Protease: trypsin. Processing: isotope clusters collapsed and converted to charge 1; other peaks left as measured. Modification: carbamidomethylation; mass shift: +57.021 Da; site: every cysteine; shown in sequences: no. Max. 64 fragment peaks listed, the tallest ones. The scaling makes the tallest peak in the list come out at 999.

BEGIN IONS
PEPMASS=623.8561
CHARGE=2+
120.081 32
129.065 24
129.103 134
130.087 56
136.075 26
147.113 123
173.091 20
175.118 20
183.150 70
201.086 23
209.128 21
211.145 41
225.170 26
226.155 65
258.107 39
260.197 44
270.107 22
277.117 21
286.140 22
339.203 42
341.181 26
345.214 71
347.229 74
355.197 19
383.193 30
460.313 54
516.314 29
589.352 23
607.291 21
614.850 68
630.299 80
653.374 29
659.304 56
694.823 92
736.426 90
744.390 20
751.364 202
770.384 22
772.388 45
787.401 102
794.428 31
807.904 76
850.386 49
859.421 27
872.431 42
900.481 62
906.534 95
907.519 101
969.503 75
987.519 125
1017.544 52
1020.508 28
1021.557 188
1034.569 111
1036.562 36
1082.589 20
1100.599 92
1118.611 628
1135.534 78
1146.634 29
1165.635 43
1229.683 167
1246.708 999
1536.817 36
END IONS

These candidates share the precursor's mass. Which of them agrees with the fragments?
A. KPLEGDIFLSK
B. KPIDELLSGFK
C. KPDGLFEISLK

Candidate C: KPDGLFEISLK. How many b and y ions match? 7 for A, 5 for B and 15 for C.

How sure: 0.99
Fragment annotation: [(147.11, "y1"), (260.20, "y2"), (347.23, "y3"), (460.31, "y4"), (589.35, "y5"), (736.43, "y6"), (906.53, "y8"), (1021.56, "y9"), (1118.61, "y10"), (226.16, "b2"), (341.18, "b3"), (787.40, "b7"), (900.48, "b8"), (987.52, "b9"), (1100.60, "b10"), (129.10, "y1-18"), (130.09, "y1-17"), (209.13, "b2-17"), (969.50, "b9-18"), (1082.59, "b10-18"), (614.85, "precursor-18^2+"), (1246.71, "precursor"), (270.11, "int. PDG"), (286.14, "int. DGL"), (383.19, "int. PDGL"), (659.30, "int. PDGLFE"), (120.08, "immonium F")]